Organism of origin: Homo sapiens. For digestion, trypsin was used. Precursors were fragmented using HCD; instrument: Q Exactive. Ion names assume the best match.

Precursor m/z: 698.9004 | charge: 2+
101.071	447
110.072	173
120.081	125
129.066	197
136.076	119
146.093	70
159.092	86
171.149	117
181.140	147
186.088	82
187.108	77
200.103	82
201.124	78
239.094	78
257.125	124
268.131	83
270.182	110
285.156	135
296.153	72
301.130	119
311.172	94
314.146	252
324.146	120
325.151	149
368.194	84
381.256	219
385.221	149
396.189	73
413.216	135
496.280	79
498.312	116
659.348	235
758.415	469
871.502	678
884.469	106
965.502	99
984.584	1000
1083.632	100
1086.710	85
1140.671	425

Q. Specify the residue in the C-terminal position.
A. Arginine, written R.

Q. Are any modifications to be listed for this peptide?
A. Yes, this peptide has a heavy SILAC label on R13.

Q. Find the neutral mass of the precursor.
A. The value is 1395.786 Da, the product of (m/z − 1.00728) and 2.

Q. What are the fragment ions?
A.
- y(1), 181.140
- y(3), 381.256
- y(4), 496.280
- y(5), 659.348
- y(6), 758.415
- y(7), 871.502
- y(8), 984.584
- y(10), 1140.671
- b(2), 129.066
- b(3), 257.125
- b(4), 314.146
- b(5), 413.216
- b(5)-NH3, 396.189
- a(2), 101.071
- a(5), 385.221
- int. QG, 186.088
- int. AQ, 200.103
- int. VT, 201.124
- int. GVI, 270.182
- int. QGV, 285.156
- imm. Y, 136.076

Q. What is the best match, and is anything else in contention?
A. GAQGVILVYDVTR[Label:13C(6)]
Match confidence: 99%